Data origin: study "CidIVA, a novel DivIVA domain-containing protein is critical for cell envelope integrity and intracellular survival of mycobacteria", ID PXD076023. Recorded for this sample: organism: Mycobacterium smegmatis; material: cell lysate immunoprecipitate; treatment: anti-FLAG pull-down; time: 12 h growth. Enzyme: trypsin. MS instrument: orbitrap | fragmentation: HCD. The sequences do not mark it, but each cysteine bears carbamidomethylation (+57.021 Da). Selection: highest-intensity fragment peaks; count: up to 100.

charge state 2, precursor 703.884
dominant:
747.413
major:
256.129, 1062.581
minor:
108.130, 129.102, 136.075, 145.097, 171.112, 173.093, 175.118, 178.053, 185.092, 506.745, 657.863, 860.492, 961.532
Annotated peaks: 145.097 is a2; 173.093 is b2; 175.118 is y1; 256.129 is b3-H2O; 747.413 is y7; 860.492 is y8; 961.532 is y9; 1062.581 is y10
Interpretation: ATTATTLPAFGVTR (prob. 0.90)
Formula: C62H103N17O20; Intensity explained: 71%; Backbone bonds with an ion: 6 of 13; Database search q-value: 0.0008; Neutral mass: 1405.753 Da; Stretches of unproven order: A1-T2, T3-A4, P8-T13